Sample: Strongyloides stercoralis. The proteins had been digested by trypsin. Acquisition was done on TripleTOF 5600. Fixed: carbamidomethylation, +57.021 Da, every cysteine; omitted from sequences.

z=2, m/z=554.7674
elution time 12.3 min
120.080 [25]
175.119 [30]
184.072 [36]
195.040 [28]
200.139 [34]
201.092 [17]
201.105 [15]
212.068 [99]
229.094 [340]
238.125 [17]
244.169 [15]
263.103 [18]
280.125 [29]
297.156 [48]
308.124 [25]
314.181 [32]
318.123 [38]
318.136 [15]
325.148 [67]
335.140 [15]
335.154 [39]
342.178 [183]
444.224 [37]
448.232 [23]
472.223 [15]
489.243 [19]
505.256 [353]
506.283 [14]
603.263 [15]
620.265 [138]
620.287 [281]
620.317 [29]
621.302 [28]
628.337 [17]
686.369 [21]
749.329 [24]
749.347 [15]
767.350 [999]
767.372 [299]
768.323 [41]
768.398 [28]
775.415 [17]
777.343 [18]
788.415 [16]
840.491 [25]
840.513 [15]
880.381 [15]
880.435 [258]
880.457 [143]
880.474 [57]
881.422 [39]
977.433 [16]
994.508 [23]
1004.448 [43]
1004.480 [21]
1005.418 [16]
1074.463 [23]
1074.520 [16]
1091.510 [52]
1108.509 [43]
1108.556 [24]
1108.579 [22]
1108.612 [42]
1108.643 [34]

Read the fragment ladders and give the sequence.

Since the precursor at m/z 554.7674 has charge 2+, its neutral mass is 1107.520 Da.

Starting from water plus a proton (19.018), the y series reads from the C-terminus:
y1 175.119: +156.101 = R
y2 335.154: +160.035 = C(+57.02)
y3 448.232: +113.078 = L/I
y4 505.256: +57.024 = G
y5 620.287: +115.031 = D
y6 767.350: +147.063 = F
y7 880.435: +113.085 = L/I
MH+ - last y ion: 228.09 = a gap that fits D + L/I, or E + V, or M + P, or N + N (order open)

Here is the b series, read from the N-terminus and starting from a proton (1.007):
b2 229.094: +228.087 = a gap that fits M + P, or N + N (order open)
b3 342.178: +113.084 = L/I
b4 489.243: +147.065 = F

The steps fix [gap 228.087]LFDGLCR, where a mass stands for residues that they leave open. Any L could be I.

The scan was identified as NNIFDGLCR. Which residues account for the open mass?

228.087: NN, 228.086 by calculation
Its calculated mass is 1107.513 Da, and the precursor gives 1107.520.

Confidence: 0.99
Labelled peaks:
m/z 175.119: y1
m/z 335.154: y2
m/z 448.232: y3
m/z 505.256: y4
m/z 620.287: y5
m/z 767.350: y6
m/z 880.435: y7
m/z 229.094: b2
m/z 342.178: b3
m/z 489.243: b4
m/z 318.123: y2-NH3
m/z 603.263: y5-NH3
m/z 749.347: y6-H2O
m/z 212.068: b2-NH3
m/z 325.148: b3-NH3
m/z 472.223: b4-NH3
m/z 314.181: a3
m/z 263.103: int. FD
m/z 120.080: F immonium